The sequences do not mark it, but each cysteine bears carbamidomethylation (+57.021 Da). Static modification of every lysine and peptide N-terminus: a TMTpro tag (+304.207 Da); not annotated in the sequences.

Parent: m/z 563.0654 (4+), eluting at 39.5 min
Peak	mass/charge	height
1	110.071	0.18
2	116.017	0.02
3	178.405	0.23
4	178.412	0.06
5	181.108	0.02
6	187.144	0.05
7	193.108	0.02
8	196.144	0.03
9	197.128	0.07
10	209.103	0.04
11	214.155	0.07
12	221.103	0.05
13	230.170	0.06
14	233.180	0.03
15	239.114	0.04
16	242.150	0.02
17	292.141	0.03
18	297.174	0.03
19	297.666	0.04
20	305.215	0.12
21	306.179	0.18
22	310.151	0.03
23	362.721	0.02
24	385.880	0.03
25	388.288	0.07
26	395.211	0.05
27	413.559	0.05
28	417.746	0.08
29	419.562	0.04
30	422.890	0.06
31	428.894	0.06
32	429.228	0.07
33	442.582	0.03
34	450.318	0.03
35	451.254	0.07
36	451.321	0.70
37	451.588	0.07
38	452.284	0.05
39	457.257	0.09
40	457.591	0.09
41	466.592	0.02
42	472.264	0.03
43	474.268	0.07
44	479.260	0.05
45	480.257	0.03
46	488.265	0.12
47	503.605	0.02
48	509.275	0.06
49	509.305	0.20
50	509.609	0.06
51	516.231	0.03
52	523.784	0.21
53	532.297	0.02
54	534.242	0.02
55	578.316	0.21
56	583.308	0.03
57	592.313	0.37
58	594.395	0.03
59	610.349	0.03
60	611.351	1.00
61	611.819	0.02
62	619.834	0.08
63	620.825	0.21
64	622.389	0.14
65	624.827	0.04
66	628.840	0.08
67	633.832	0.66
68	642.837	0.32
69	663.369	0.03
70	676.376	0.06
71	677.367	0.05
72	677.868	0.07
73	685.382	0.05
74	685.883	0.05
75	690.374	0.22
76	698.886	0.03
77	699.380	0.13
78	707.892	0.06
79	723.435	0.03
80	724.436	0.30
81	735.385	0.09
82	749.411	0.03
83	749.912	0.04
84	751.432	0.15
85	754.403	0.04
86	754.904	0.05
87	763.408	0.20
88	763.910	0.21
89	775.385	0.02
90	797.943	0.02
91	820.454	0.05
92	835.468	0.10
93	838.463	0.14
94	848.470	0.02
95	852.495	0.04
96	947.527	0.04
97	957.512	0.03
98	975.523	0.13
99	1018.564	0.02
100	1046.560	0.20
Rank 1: FGLESHAHTIQICK
Est. probability: 99%
Elemental formula: C88[13C]14H163N23[15N]4O27S
Mass error: +1.8 ppm
Cleavages seen: 13 of 13
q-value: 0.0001
Precursor neutral mass: 2248.232 Da
Stretches of unproven order: none
Fragment matches: y2 at 611.351, y1 at 451.321, b9-H2O^2 at 633.832, b8^2 at 592.313, b9^2 at 642.837, y3 at 724.436, b10-H2O^2 at 690.374, b11^2+i at 763.910, b7^2 at 523.784, b7 at 1046.560, b11^2 at 763.408, b2 at 509.305, y2^2 at 306.179, imm H at 110.071, b4 at 751.432, b5 at 838.463, b3 at 622.389, b6 at 975.523, b10^2 at 699.380, b6^2 at 488.265, whole tag at 305.215, y4-NH3 at 835.468, int. IQ-CO at 214.155, b9^3+i at 429.228, b9^3 at 428.894, b11^3+i at 509.609, b11^3 at 509.275, b1 at 452.284, b11-H2O^2+i at 754.904, b6-H2O^2 at 479.260, b5-H2O at 820.454, b8^3 at 395.211, int. HT-H2O at 221.103, y10^2 at 749.912, y4 at 852.495, int. HA at 209.103, y2-NH3^2 at 297.666, b11-H2O^2 at 754.403, int. HT at 239.114, a6 at 947.527, int. AHT-H2O at 292.141, a3 at 594.395, int. HTIQ at 480.257, b8-H2O^2 at 583.308, b6-H2O at 957.512, int. AHT at 310.151, a4 at 723.435, int. IQ at 242.150, a7 at 1018.564, b10^3 at 466.592, int. HA-CO at 181.108, y3^2 at 362.721

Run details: The sample was prepared from Homo sapiens. Digestion enzyme: trypsin. Peptides were fragmented with HCD and the spectra were recorded on Orbitrap Fusion Lumos.